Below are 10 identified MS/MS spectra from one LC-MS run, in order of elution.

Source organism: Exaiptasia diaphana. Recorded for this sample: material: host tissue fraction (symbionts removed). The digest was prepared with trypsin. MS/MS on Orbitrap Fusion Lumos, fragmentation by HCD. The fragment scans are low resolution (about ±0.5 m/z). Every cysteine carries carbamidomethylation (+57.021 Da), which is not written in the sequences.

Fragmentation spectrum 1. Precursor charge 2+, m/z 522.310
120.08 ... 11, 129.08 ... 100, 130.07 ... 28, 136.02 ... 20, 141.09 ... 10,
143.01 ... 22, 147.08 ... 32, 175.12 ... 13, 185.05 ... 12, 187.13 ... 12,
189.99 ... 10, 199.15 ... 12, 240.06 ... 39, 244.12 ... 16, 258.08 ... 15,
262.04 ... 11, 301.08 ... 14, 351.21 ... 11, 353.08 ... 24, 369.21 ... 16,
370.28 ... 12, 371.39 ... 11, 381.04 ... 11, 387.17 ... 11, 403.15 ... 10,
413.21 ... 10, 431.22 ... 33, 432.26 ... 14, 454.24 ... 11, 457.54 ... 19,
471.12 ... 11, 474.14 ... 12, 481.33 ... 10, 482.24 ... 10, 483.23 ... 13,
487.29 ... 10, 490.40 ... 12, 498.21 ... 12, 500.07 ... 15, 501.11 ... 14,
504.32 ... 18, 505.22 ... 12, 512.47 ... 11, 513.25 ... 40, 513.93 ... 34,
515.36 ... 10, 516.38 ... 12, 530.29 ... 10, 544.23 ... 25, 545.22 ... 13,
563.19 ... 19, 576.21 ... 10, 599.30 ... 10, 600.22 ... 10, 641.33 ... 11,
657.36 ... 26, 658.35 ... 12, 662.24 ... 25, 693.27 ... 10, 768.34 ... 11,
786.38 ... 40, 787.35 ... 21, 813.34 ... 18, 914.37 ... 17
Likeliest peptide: EKELIANVK (99%)
Identified fragments:
| m/z | ion |
|---|---|
| 129.08 | y1-H2O |
| 147.08 | y1 |
| 240.06 | b2-H2O |
| 258.08 | b2 |
| 387.17 | b3 |
| 431.22 | y4 |
| 482.24 | b4-H2O |
| 513.25 | precursor-H2O++ |
| 544.23 | y5 |
| 657.36 | y6 |
| 658.35 | y6 isotope |
| 768.34 | y7-H2O |
| 786.38 | y7 |
| 787.35 | y7 isotope |
| 914.37 | y8 |

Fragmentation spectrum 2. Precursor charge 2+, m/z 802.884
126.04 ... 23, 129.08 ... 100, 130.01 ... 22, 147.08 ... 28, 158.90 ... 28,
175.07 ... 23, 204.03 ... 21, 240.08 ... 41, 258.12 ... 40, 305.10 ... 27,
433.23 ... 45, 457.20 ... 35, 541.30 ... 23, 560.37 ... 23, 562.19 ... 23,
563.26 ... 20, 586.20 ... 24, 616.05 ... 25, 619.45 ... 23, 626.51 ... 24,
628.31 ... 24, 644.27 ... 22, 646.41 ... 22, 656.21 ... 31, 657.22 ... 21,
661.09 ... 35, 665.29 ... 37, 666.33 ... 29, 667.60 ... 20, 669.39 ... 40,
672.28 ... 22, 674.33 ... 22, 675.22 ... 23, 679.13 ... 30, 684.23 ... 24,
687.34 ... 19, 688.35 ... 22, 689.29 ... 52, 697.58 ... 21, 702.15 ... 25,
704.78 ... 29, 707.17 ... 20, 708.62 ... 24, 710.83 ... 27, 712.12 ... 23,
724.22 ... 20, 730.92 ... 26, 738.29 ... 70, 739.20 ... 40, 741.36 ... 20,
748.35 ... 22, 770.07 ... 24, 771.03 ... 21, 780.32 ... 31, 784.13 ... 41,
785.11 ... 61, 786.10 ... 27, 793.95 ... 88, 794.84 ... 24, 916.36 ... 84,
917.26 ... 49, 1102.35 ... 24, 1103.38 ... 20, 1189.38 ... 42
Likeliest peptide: KESASGEPAWEGAGTK (99%)
Identified fragments:
| m/z | ion |
|---|---|
| 129.08 | y1-H2O |
| 147.08 | y1 |
| 240.08 | b2-H2O |
| 258.12 | b2 |
| 305.10 | y3 |
| 433.23 | y5 |
| 560.37 | b6 |
| 562.19 | y6 |
| 672.28 | b7-NH3 |
| 674.33 | y14++ |
| 689.29 | b7 |
| 748.35 | y7 |
| 793.95 | precursor-H2O++ |
| 916.36 | y9 |
| 917.26 | y9 isotope |
| 1102.35 | y11 |
| 1103.38 | y11 isotope |
| 1189.38 | y12 |

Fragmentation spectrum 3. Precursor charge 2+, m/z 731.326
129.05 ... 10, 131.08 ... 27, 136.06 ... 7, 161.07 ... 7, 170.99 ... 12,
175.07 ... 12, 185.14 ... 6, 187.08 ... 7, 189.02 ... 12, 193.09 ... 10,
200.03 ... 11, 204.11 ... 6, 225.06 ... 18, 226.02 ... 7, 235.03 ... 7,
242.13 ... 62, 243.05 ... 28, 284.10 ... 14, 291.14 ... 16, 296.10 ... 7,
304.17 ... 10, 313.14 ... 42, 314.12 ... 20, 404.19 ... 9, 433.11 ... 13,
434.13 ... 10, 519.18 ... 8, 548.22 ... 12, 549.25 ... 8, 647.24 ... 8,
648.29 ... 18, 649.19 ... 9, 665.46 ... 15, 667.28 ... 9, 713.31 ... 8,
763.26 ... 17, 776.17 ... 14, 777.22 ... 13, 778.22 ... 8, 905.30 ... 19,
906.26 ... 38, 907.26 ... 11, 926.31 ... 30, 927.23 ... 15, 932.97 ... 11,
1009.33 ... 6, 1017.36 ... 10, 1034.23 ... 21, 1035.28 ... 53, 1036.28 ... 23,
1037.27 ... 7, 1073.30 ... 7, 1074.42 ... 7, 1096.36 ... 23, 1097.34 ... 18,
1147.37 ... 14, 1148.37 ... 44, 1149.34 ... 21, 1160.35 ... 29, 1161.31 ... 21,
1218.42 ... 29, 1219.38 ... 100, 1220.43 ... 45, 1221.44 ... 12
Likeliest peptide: STISM(+15.99)YDEDLSGK (90%)
Identified fragments:
| m/z | ion |
|---|---|
| 129.05 | y1-H2O |
| 136.06 | imm(Y) |
| 161.07 | a2 |
| 170.99 | b2-H2O |
| 187.08 | y2-NH3 |
| 189.02 | b2 |
| 204.11 | y2 |
| 284.10 | b3-H2O |
| 291.14 | y3 |
| 404.19 | y4 |
| 519.18 | y5 |
| 648.29 | y6 |
| 649.19 | y6 isotope |
| 763.26 | y7 |
| 926.31 | y8 |
| 927.23 | y8 isotope |
| 1073.30 | y9 |
| 1160.35 | y10 |
| 1161.31 | y10 isotope |

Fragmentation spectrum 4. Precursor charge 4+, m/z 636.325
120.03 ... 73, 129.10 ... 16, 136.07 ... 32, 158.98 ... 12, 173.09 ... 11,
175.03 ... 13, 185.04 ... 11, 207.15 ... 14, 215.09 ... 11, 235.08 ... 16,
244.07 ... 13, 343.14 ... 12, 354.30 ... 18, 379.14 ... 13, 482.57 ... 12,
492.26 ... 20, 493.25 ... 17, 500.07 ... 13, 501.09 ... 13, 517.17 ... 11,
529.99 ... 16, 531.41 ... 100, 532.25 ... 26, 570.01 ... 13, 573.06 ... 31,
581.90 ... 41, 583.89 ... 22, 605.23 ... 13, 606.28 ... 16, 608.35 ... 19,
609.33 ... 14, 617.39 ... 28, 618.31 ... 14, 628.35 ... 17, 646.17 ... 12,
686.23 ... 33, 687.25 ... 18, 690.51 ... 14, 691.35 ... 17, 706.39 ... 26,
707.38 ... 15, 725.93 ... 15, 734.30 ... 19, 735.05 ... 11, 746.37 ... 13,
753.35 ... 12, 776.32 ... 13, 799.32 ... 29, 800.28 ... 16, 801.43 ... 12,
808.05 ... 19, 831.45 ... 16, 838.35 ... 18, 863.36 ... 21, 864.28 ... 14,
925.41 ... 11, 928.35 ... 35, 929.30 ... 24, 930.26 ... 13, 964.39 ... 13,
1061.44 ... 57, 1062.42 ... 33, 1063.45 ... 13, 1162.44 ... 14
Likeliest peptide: KDEAELLEFSFATPTSSGDTIKR (99%)
Identified fragments:
| m/z | ion |
|---|---|
| 120.03 | imm(F) |
| 175.03 | y1 |
| 244.07 | b2 |
| 517.17 | y4 |
| 531.41 | y10++ |
| 581.90 | y11++ or b10++ |
| 608.35 | y12-H2O++ |
| 617.39 | y12++ |
| 646.17 | b11-H2O++ |
| 686.23 | b6 |
| 687.25 | b6 isotope |
| 734.30 | y14++ |
| 776.32 | y7 |
| 799.32 | b7 |
| 800.28 | b7 isotope |
| 808.05 | y15++ |
| 831.45 | b15-H2O++ |
| 863.36 | y8 |
| 864.28 | y8 isotope |
| 928.35 | b8 |
| 929.30 | b8 isotope |
| 964.39 | y9 |
| 1061.44 | y10 |
| 1062.42 | y10 isotope |
| 1162.44 | b10 or y11 |

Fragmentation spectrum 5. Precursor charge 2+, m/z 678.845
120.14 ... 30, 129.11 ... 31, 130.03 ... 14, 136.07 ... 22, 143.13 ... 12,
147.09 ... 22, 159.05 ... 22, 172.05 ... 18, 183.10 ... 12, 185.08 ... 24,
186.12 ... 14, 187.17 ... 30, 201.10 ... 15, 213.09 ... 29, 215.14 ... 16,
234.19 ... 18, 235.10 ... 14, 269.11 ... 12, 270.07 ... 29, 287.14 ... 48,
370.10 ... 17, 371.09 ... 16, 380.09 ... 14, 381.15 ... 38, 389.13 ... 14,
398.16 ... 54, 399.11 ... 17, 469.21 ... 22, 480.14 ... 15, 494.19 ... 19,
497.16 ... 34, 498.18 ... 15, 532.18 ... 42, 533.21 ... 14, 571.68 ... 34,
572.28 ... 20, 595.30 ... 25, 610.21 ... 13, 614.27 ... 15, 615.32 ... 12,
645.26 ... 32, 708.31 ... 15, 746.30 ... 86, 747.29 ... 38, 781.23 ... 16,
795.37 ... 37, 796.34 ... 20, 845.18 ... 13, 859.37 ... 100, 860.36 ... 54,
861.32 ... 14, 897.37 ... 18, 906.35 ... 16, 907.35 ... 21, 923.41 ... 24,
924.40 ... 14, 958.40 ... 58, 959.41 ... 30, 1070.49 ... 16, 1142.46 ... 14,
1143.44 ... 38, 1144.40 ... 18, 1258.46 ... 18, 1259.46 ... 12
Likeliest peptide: GNDFQSITIFSK (99%)
Identified fragments:
| m/z | ion |
|---|---|
| 120.14 | imm(F) |
| 129.11 | y1-H2O |
| 147.09 | y1 |
| 172.05 | b2 |
| 234.19 | y2 |
| 269.11 | b3-H2O |
| 270.07 | b3-NH3 |
| 287.14 | b3 |
| 381.15 | y3 |
| 398.16 | y7++ |
| 494.19 | y4 |
| 595.30 | y5 |
| 708.31 | y6 |
| 795.37 | y7 |
| 796.34 | y7 isotope |
| 923.41 | y8 |
| 924.40 | y8 isotope |
| 958.40 | b9-H2O |
| 1070.49 | y9 |

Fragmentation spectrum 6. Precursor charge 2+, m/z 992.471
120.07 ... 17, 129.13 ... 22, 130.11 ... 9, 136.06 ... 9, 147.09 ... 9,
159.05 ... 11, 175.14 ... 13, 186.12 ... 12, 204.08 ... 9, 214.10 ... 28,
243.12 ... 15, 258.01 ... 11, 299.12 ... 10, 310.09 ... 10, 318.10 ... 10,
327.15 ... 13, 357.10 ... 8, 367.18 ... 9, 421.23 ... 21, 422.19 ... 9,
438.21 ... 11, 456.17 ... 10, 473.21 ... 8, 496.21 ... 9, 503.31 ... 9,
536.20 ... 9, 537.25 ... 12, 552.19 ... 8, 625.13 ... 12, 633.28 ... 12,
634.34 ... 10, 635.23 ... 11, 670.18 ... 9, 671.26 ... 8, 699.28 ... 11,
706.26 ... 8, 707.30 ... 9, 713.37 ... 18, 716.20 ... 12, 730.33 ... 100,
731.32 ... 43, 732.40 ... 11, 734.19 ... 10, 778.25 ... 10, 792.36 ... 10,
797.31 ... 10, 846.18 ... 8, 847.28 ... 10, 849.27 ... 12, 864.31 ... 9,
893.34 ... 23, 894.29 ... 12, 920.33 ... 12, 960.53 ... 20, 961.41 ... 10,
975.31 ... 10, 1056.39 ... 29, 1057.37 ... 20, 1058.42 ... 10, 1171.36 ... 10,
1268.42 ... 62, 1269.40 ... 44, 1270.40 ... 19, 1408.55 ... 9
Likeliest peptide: VNLGQGM(+15.99)PDYYPPDFVR (99%)
Identified fragments:
| m/z | ion |
|---|---|
| 120.07 | imm(F) |
| 136.06 | imm(Y) |
| 175.14 | y1 |
| 186.12 | a2 |
| 214.10 | b2 |
| 299.12 | a3 |
| 310.09 | b3-NH3 |
| 327.15 | b3 |
| 367.18 | b4-NH3 |
| 421.23 | y3 |
| 536.20 | y4 |
| 552.19 | b6-NH3 |
| 633.28 | y5 |
| 699.28 | b7-NH3 |
| 716.20 | b7 |
| 730.33 | y6 |
| 731.32 | y6 isotope |
| 893.34 | y7 |
| 894.29 | y7 isotope |
| 1056.39 | y8 |
| 1057.37 | y8 isotope |
| 1171.36 | y9 |
| 1268.42 | y10 |
| 1269.40 | y10 isotope |

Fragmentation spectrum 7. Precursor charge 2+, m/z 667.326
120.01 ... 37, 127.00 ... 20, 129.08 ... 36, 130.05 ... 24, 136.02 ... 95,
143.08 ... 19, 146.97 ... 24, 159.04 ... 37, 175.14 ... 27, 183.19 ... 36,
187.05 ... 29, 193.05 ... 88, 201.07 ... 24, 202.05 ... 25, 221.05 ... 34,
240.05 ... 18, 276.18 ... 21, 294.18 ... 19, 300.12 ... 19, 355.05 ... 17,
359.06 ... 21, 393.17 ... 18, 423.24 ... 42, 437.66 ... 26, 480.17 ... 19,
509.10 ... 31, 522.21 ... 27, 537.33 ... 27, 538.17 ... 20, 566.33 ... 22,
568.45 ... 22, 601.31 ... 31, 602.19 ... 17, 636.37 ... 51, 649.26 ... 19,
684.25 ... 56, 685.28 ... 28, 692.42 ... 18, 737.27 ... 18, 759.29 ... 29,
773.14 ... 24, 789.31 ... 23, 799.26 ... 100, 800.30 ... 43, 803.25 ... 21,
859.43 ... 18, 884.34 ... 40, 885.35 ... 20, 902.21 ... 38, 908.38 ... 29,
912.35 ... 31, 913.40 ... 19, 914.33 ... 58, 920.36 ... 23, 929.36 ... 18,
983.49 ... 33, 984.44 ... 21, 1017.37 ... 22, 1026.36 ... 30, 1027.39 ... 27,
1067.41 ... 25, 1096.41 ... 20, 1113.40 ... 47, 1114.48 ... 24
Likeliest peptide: GYSNLDFGSVFK (99%)
Identified fragments:
| m/z | ion |
|---|---|
| 120.01 | imm(F) |
| 129.08 | y1-H2O |
| 136.02 | imm(Y) |
| 146.97 | y1 |
| 193.05 | a2 |
| 221.05 | b2 |
| 294.18 | y2 |
| 393.17 | y3 |
| 480.17 | y4 |
| 537.33 | y5 |
| 684.25 | y6 |
| 685.28 | y6 isotope |
| 799.26 | y7 |
| 800.30 | y7 isotope |
| 912.35 | y8 |
| 913.40 | y8 isotope |
| 1026.36 | y9 |
| 1096.41 | y10-NH3 |
| 1113.40 | y10 |
| 1114.48 | y10 isotope |

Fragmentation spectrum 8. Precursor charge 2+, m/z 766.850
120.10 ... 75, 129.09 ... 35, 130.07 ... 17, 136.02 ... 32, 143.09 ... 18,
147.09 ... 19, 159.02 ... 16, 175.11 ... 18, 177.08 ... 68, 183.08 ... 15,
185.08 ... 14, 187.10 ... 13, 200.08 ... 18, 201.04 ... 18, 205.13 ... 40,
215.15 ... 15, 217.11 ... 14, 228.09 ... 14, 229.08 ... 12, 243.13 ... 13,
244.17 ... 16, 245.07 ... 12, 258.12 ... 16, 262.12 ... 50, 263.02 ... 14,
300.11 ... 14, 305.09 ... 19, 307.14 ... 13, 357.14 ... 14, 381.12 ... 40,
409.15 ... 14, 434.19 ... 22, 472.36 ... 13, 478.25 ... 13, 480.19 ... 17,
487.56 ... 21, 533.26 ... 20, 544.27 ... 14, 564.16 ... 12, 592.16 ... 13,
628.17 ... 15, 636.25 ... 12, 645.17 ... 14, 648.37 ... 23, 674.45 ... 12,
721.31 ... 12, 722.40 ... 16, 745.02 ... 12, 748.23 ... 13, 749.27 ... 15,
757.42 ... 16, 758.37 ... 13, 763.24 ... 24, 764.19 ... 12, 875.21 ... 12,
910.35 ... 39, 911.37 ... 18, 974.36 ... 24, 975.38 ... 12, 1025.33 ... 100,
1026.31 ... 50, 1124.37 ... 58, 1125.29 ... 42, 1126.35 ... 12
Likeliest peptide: GFGFVDFDDVESAK (99%)
Identified fragments:
| m/z | ion |
|---|---|
| 120.10 | imm(F) |
| 129.09 | y1-H2O |
| 147.09 | y1 |
| 177.08 | a2 |
| 187.10 | b2-H2O |
| 200.08 | y2-H2O |
| 201.04 | y2-NH3 |
| 205.13 | b2 |
| 244.17 | b3-H2O |
| 262.12 | b3 |
| 305.09 | y3 |
| 381.12 | a4 |
| 409.15 | b4 |
| 434.19 | y4 |
| 480.19 | a5 |
| 533.26 | y5 |
| 636.25 | y11++ |
| 648.37 | y6 |
| 763.24 | y7 |
| 764.19 | y7 isotope |
| 910.35 | y8 |
| 911.37 | y8 isotope |
| 1025.33 | y9 |
| 1026.31 | y9 isotope |
| 1124.37 | y10 |
| 1125.29 | y10 isotope |

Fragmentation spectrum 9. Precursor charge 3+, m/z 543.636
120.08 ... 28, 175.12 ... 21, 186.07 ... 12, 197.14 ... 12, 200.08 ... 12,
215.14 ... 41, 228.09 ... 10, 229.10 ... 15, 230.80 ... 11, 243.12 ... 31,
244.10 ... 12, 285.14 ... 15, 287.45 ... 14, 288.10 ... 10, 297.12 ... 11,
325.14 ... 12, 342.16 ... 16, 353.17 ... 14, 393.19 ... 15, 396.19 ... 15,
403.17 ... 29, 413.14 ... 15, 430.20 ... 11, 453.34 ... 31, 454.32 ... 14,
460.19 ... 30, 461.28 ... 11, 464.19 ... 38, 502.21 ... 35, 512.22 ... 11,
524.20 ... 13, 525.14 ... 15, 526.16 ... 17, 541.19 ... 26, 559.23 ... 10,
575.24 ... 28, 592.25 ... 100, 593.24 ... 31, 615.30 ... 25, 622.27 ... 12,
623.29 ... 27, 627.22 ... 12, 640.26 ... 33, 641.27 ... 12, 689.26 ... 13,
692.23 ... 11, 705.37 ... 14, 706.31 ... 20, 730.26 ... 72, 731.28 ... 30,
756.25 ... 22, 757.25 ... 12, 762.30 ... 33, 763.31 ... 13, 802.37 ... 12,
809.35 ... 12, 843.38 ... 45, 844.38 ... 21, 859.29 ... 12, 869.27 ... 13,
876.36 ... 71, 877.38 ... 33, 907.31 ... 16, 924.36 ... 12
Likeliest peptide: QNVAQVLNGIQAFAR (99%)
Identified fragments:
| m/z | ion |
|---|---|
| 120.08 | imm(F) |
| 175.12 | y1 |
| 197.14 | y3++ |
| 215.14 | a2 |
| 228.09 | y2-H2O |
| 229.10 | y2-NH3 |
| 243.12 | b2 |
| 342.16 | b3 |
| 353.17 | y6++ |
| 393.19 | y3 |
| 413.14 | b4 |
| 464.19 | y4 |
| 524.20 | b5-NH3 |
| 541.19 | b5 |
| 575.24 | y5-NH3 |
| 592.25 | y5 |
| 593.24 | y5 isotope |
| 622.27 | b6-H2O |
| 623.29 | b6-NH3 |
| 640.26 | b6 |
| 641.27 | b6 isotope |
| 692.23 | b13++ |
| 705.37 | y6 |
| 762.30 | y7 |
| 763.31 | y7 isotope |
| 876.36 | y8 |
| 877.38 | y8 isotope |
| 924.36 | b9 |

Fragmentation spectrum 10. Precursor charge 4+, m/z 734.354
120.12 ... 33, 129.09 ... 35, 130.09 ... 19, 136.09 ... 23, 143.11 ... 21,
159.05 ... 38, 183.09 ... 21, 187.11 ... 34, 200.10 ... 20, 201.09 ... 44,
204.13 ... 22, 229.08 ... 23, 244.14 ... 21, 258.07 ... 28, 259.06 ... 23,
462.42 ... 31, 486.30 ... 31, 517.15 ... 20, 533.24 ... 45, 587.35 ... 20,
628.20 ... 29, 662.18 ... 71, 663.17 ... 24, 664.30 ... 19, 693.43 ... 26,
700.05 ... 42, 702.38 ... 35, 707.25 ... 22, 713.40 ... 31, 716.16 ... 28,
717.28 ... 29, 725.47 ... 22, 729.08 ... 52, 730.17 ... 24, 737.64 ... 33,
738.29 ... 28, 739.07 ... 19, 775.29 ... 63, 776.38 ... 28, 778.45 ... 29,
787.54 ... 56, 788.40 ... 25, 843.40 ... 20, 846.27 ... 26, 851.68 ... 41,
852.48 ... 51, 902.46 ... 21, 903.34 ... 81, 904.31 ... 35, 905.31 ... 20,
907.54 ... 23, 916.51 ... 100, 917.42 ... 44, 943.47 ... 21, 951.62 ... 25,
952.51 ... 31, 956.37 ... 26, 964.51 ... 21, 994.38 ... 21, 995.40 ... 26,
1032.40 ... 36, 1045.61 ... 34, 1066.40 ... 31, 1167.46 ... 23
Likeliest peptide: RLEM(+15.99)EKEELQTAVEEAEGALEAEEGK (99%)
Identified fragments:
| m/z | ion |
|---|---|
| 129.09 | a1 |
| 200.10 | b3++ |
| 204.13 | y2 |
| 533.24 | y5 |
| 662.18 | y6 |
| 663.17 | y6 isotope |
| 702.38 | b11++ |
| 738.29 | b12++ |
| 775.29 | y7 |
| 776.38 | y7 isotope |
| 778.45 | b13-H2O++ |
| 787.54 | b13++ |
| 846.27 | y8 |
| 851.68 | b14++ |
| 903.34 | y9 |
| 904.31 | y9 isotope |
| 907.54 | b15-H2O++ |
| 916.51 | b15++ |
| 1032.40 | y10 |
| 1066.40 | y20++ |